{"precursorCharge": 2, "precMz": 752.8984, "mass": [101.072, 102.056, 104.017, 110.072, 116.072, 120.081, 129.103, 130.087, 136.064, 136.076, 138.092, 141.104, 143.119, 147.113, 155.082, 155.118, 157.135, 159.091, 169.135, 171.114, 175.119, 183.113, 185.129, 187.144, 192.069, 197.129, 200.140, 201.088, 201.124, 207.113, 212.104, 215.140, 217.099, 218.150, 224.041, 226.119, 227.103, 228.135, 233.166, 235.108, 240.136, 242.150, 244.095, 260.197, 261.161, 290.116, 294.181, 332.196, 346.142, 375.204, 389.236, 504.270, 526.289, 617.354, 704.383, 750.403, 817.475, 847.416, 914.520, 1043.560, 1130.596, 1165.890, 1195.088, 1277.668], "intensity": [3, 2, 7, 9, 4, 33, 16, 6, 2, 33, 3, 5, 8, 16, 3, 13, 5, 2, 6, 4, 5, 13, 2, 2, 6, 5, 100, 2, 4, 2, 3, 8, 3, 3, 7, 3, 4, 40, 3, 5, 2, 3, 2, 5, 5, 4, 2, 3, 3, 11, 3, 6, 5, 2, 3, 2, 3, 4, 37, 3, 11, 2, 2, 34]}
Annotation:
m/z 147.113: y1
m/z 260.197: y2
m/z 389.236: y3
m/z 504.270: y4
m/z 617.354: y5
m/z 704.383: y6
m/z 817.475: y7
m/z 914.520: y8
m/z 1043.560: y9
m/z 1130.596: y10
m/z 1277.668: y11
m/z 228.135: b2
m/z 375.204: b3
m/z 129.103: y1-H2O
m/z 130.087: y1-NH3
m/z 200.140: a2
m/z 183.113: int(LS-H2O)
m/z 201.124: int(LS)
m/z 207.113: int(FS-CO)
m/z 217.099: int(FS-H2O)
m/z 227.103: int(EP)
m/z 233.166: int(IF-CO)
m/z 235.108: int(FS)
m/z 261.161: int(IF)
m/z 526.289: int(PLSID)
m/z 102.056: Imm-E
m/z 120.081: Imm-F
Proposed peptide: NIFSEPLSIDEIK
Probability correct: 0.99
Alternative assignments: none found
Mods: none
Error: +0.1 ppm
Share of listed intensity explained: 67%
Bond coverage: 11 of 12
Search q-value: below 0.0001
Protein's organism: Bacillus subtilis
Neutral mass: 1503.782 Da

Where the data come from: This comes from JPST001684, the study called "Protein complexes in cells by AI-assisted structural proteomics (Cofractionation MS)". Sample from Bacillus subtilis subsp. subtilis str. 168. Recorded for this sample: strain: 168. Protein cleavage by trypsin. Instrument of acquisition: Q Exactive.